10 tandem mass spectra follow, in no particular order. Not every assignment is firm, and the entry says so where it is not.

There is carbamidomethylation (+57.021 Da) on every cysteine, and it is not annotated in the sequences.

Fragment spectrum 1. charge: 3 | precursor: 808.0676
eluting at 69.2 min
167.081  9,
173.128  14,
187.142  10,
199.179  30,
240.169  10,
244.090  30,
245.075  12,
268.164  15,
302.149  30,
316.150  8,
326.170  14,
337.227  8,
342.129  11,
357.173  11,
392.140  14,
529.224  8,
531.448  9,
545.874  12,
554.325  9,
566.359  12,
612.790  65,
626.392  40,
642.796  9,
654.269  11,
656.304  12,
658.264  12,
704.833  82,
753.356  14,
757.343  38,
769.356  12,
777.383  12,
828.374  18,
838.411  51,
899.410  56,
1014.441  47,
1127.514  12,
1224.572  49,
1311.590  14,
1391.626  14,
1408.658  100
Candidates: {"LLQDEFPGIPSPLDAAVECHRG selected as M+1": 0.90}
Calculated monoisotopic mass: 2420.1794 Da
Peak annotations: 529.224 -> y4 | 658.264 -> y5 | 757.343 -> y6 | 828.374 -> y7 | 899.410 -> y8 | 1014.441 -> y9 | 1127.514 -> y10 | 1224.572 -> y11 | 612.790 -> y11++ | 1311.590 -> y12 | 656.304 -> y12++ | 1408.658 -> y13 | 704.833 -> y13++ | 838.411 -> y16++ | 1391.626 -> y13-NH3 | 199.179 -> a2 | 244.090 -> int. QD | 245.075 -> int. DE | 268.164 -> int. PGI | 302.149 -> int. FPG | 326.170 -> int. PLD | 357.173 -> int. LQD | 392.140 -> int. DEF

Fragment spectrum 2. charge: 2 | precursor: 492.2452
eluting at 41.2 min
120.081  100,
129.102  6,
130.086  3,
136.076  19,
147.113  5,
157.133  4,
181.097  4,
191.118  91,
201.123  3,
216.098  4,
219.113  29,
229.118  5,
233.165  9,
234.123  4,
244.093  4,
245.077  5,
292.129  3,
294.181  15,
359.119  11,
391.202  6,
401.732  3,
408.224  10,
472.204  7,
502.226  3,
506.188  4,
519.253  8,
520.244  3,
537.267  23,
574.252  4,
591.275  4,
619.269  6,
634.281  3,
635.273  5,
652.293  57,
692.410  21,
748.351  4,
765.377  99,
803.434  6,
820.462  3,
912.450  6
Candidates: {"AFLDENFK": 0.99}
Calculated monoisotopic mass: 982.4760 Da
Peak annotations: 147.113 -> y1 | 294.181 -> y2 | 408.224 -> y3 | 537.267 -> y4 | 652.293 -> y5 | 765.377 -> y6 | 912.450 -> y7 | 219.113 -> b2 | 129.102 -> y1-H2O | 130.086 -> y1-NH3 | 391.202 -> y3-NH3 | 519.253 -> y4-H2O | 520.244 -> y4-NH3 | 634.281 -> y5-H2O | 635.273 -> y5-NH3 | 748.351 -> y6-NH3 | 191.118 -> a2 | 201.123 -> int. LD-CO | 216.098 -> int. EN-CO | 229.118 -> int. LD | 244.093 -> int. EN | 245.077 -> int. DE | 359.119 -> int. DEN | 472.204 -> int. LDEN | 506.188 -> int. DENF | 120.081 -> imm F

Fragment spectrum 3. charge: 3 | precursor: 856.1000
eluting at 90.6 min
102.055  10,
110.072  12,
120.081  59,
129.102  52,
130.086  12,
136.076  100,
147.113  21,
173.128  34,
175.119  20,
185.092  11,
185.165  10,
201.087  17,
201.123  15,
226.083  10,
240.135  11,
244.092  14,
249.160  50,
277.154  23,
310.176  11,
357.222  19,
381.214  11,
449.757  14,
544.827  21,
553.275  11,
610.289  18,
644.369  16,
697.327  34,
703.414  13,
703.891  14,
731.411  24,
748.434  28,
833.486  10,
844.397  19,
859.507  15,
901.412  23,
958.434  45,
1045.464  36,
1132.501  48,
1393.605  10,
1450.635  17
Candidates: {"SLRISSSKGSLGGGFSSGGFSGGSFSR": 0.90}
Calculated monoisotopic mass: 2565.2572 Da
Peak annotations: 175.119 -> y1 | 553.275 -> y5 | 610.289 -> y6 | 697.327 -> y7 | 844.397 -> y8 | 901.412 -> y9 | 958.434 -> y10 | 1045.464 -> y11 | 1132.501 -> y12 | 1393.605 -> y15 | 1450.635 -> y16 | 201.123 -> b2 | 357.222 -> b3 | 644.369 -> b6 | 731.411 -> b7 | 859.507 -> b8 | 449.757 -> b9-H2O++ | 173.128 -> a2 | 120.081 -> imm F

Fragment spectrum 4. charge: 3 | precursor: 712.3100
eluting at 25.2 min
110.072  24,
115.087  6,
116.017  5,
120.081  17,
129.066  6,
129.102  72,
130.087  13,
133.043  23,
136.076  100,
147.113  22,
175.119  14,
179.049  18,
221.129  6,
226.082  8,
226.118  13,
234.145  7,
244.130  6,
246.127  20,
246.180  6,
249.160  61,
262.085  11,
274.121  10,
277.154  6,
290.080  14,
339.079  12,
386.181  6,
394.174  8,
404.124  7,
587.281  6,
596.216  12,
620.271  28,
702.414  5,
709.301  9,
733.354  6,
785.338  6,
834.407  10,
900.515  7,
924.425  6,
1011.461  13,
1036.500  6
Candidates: {"YICEN[+0.9840]QDSISSKLKECC": 0.65, "YICENQ[+0.9840]DSISSKLKECC": 0.30}
Peak annotations for the leading candidate: 179.049 -> y1 | 339.079 -> y2 | 596.216 -> y4 | 709.301 -> y5 | 924.425 -> y7 | 1011.461 -> y8 | 785.338 -> y13++ | 277.154 -> b2 | 834.407 -> b14++ | 249.160 -> a2 | 133.043 -> imm C(cam) | 136.076 -> imm Y

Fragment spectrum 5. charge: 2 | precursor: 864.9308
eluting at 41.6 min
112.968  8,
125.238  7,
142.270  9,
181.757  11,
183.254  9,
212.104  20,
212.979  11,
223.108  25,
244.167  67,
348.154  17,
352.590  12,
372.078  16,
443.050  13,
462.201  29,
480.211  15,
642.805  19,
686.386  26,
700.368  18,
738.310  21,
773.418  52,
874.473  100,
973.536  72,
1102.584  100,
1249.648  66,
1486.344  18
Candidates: {"SYGTAFEVTSGGSLQPK": 0.90}
Calculated monoisotopic mass: 1727.8366 Da
Peak annotations: 244.167 -> y2 | 686.386 -> y7 | 773.418 -> y8 | 874.473 -> y9 | 973.536 -> y10 | 1102.584 -> y11 | 1249.648 -> y12 | 480.211 -> b5 | 462.201 -> b5-H2O | 738.310 -> b7-H2O | 223.108 -> a2 | 348.154 -> int. AFE

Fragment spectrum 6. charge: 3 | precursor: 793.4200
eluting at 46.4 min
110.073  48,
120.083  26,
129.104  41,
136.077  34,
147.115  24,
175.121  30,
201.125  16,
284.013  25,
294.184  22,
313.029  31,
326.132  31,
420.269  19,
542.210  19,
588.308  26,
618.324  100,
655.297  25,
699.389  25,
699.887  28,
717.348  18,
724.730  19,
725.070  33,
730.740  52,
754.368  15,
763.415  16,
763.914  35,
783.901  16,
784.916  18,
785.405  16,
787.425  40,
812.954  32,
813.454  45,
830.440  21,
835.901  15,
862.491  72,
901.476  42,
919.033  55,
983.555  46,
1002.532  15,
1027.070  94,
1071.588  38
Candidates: {"MGHSEIVVQGLSGEDVLARPQR": 0.90}
Calculated monoisotopic mass: 2377.2172 Da
Peak annotations: 175.121 -> y1 | 420.269 -> y7++ | 699.389 -> y13++ | 763.415 -> y14++ | 812.954 -> y15++ | 862.491 -> y16++ | 919.033 -> y17++ | 983.555 -> y18++ | 1027.070 -> y19++ | 730.740 -> y20+++ | 326.132 -> b3 | 542.210 -> b5 | 655.297 -> b6 | 754.368 -> b7 | 787.425 -> parent-H2O+++ | 110.073 -> imm H | 699.887 -> y13++ 13C | 813.454 -> y15++ 13C

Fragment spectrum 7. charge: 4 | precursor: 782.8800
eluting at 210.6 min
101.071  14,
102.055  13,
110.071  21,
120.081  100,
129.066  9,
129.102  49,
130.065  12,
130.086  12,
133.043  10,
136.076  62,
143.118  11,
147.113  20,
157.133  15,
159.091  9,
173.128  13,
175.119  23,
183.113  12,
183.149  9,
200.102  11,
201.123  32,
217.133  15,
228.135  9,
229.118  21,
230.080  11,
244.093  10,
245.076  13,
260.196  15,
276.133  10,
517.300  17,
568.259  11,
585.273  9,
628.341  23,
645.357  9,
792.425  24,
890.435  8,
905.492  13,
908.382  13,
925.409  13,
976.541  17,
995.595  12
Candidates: {"QANRDPDAGIDEAQVEQDAQALFQAGELK selected as M+1": 0.90}
Calculated monoisotopic mass: 3126.4854 Da
Peak annotations: 147.113 -> y1 | 260.196 -> y2 | 517.300 -> y5 | 645.357 -> y6 | 792.425 -> y7 | 976.541 -> y9 | 200.102 -> b2 | 585.273 -> b5 | 925.409 -> b9 | 129.102 -> y1-H2O | 130.086 -> y1-NH3 | 908.382 -> b9-NH3 | 101.071 -> a1 | 129.066 -> int. AG | 201.123 -> int. ID-CO | 228.135 -> int. QV | 229.118 -> int. ID | 244.093 -> int. QD | 245.076 -> int. DE | 276.133 -> int. FQ | 102.055 -> imm E | 120.081 -> imm F

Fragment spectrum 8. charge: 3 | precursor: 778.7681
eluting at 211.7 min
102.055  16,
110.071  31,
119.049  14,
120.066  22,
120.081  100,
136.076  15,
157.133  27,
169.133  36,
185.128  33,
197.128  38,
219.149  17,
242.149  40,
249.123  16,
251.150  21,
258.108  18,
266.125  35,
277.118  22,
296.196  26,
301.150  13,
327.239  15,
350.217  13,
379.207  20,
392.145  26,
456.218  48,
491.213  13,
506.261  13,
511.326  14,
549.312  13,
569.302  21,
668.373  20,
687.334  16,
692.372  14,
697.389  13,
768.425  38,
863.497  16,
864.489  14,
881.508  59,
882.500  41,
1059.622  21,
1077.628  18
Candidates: {"ALGLGVEQLPVVFEDVVLHQAT": 0.90}
Calculated monoisotopic mass: 2333.2631 Da
Peak annotations: 120.066 -> y1 | 456.218 -> y4 | 569.302 -> y5 | 668.373 -> y6 | 506.261 -> y9++ | 185.128 -> b2 | 242.149 -> b3 | 511.326 -> b6 | 768.425 -> b8 | 881.508 -> b9 | 1077.628 -> b11 | 102.055 -> y1-H2O | 301.150 -> y3-H2O | 863.497 -> b9-H2O | 864.489 -> b9-NH3 | 1059.622 -> b11-H2O | 157.133 -> a2 | 169.133 -> int. PV-CO | 197.128 -> int. PV | 249.123 -> int. FE-CO | 251.150 -> int. LH | 258.108 -> int. EQ | 266.125 -> int. HQ | 277.118 -> int. FE | 296.196 -> int. PVV | 350.217 -> int. VLH | 379.207 -> int. LHQ | 392.145 -> int. FED | 491.213 -> int. VFED | 687.334 -> int. PVVFED | 110.071 -> imm H | 120.081 -> imm F

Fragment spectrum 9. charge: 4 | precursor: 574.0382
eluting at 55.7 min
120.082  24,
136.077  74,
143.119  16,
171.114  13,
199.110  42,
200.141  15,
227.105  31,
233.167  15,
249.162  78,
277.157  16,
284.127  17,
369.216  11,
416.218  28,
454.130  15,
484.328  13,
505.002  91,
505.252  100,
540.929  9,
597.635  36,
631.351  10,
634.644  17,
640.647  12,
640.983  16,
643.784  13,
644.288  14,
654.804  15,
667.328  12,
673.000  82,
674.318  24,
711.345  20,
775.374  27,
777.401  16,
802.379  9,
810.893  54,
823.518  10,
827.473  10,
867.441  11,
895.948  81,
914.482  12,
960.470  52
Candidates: {"LYPEGLAQLARADDYEQVKN": 0.90}
Calculated monoisotopic mass: 2292.1386 Da
Peak annotations: 654.804 -> y11++ | 711.345 -> y12++ | 775.374 -> y13++ | 810.893 -> y14++ | 540.929 -> y14+++ | 867.441 -> y15++ | 895.948 -> y16++ | 597.635 -> y16+++ | 960.470 -> y17++ | 640.647 -> y17+++ | 673.000 -> y18+++ | 505.002 -> y18++++ | 277.157 -> b2 | 802.379 -> y14-NH3++ | 249.162 -> a2 | 136.077 -> imm Y | 505.252 -> y18++++ 13C | 640.983 -> y17+++ 13C

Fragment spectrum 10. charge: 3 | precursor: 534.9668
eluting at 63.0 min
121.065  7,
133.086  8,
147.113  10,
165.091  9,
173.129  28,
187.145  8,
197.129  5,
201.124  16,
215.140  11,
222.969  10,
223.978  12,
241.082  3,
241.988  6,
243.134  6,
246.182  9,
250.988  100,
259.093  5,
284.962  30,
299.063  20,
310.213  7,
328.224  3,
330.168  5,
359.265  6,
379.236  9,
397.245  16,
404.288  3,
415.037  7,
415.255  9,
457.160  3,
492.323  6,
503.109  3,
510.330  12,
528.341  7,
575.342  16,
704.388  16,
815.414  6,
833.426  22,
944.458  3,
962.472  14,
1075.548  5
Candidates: {"SLITLLEEESEIVK": 0.99}
Calculated monoisotopic mass: 1601.8764 Da
Peak annotations: 147.113 -> y1 | 246.182 -> y2 | 359.265 -> y3 | 575.342 -> y5 | 704.388 -> y6 | 833.426 -> y7 | 962.472 -> y8 | 1075.548 -> y9 | 201.124 -> b2 | 415.255 -> b4 | 528.341 -> b5 | 815.414 -> y7-H2O | 944.458 -> y8-H2O | 397.245 -> b4-H2O | 510.330 -> b5-H2O | 173.129 -> a2 | 187.145 -> int. IT-CO | 197.129 -> int. IT-H2O | 215.140 -> int. IT | 241.082 -> int. EE-H2O | 243.134 -> int. LE | 259.093 -> int. EE | 310.213 -> int. LIT-H2O | 328.224 -> int. LIT | 330.168 -> int. SEI

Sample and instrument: The sample derives from Homo sapiens. These are HCD spectra.